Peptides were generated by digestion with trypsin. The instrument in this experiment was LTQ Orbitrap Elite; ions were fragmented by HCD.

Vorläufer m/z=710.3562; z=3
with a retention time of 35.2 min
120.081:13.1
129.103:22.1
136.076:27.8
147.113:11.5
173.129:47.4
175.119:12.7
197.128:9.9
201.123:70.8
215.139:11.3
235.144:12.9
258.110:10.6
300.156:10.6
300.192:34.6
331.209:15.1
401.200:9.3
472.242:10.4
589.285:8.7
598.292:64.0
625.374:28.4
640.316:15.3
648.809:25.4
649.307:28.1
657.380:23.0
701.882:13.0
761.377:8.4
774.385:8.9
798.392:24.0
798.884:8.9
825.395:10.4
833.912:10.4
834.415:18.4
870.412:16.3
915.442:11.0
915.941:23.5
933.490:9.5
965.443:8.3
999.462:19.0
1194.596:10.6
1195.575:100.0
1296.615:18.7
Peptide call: SLVYAGELTPVQ(+0.98)TEHGDGVR
Assignment confidence: almost certain
Modifications: deamidation on Q12 | Matched intensity: 77% | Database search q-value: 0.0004 | Precursor neutral mass: 2128.047 Da | Residues whose order the peaks leave open: S1-L2, G6-L8, P10-V11, T13-E14, H15-D17, G18-V19
Labelled peaks:
136.076	immonium Y
173.129	a_2
175.119	y_1
197.128	int. PV
201.123	b_2
215.139	int. LT
258.110	int. AGE
300.156	int. GEL
300.192	b_3
331.209	y_3
589.285	y_11-18^2
598.292	y_11^2
640.316	y_6
648.809	y_12^2
649.307	y_12^2+i
761.377	y_14-17^2
798.392	y_15^2
825.395	y_16-17^2
833.912	y_16^2
834.415	y_16^2+i
870.412	y_8
915.442	y_17^2
915.941	y_17^2+i
999.462	y_9
1195.575	y_11
1296.615	y_12